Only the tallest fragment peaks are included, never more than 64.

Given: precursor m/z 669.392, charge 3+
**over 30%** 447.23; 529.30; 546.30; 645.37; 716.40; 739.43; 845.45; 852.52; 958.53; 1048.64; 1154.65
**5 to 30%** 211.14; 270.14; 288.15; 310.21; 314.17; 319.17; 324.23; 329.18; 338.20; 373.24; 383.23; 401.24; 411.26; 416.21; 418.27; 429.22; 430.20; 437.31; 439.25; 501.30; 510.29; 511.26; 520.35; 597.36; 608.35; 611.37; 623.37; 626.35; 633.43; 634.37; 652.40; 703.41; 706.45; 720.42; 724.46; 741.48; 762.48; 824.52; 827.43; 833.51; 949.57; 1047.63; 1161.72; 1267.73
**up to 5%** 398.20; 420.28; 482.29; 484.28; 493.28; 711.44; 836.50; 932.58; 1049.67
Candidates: {"LSSLQPLLPVLEAVVQSGR": "99%"}
Modifications: none | Formula: C90H156N24O27 | Theoretical neutral mass: 2005.1572 Da | Bonds covered: 14 of 18 | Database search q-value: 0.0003 | Protein: Chaperonin GroEL (groEL, B8H163) | Residues: 227-245 | Organism: Caulobacter vibrioides | Observed mass: 2005.154 Da
Ion assignments: 319.17 [y_3] | 447.23 [y_4] | 546.30 [y_5] | 645.37 [y_6] | 716.40 [y_7] | 845.45 [y_8] | 958.53 [y_9] | 1154.65 [y_11] | 1267.73 [y_12] | 634.37 [y_12^2] | 288.15 [b_3] | 401.24 [b_4] | 529.30 [b_5] | 626.35 [b_6] | 739.43 [b_7] | 852.52 [b_8] | 949.57 [b_9] | 1048.64 [b_10] | 1161.72 [b_11] | 429.22 [y_4-H2O] | 430.20 [y_4-NH3] | 827.43 [y_8-H2O] | 270.14 [b_3-H2O] | 383.23 [b_4-H2O] | 373.24 [a_4] | 501.30 [a_5] | 711.44 [a_7] | 824.52 [a_8] | 310.21 [int(LPV)] | 314.17 [int(LEA)] | 324.23 [int(PLL)] | 329.18 [int(SLQ)] | 416.21 [int(SSLQ)] | 439.25 [int(PVLE)] | 520.35 [int(PLLPV)] | 633.43 [int(PLLPVL)]

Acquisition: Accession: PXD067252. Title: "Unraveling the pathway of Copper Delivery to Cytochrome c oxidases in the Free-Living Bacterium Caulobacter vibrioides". The analysed material came from Caulobacter vibrioides NA1000. Proteolysis was carried out with trypsin. Instrument of acquisition: timsTOF Pro.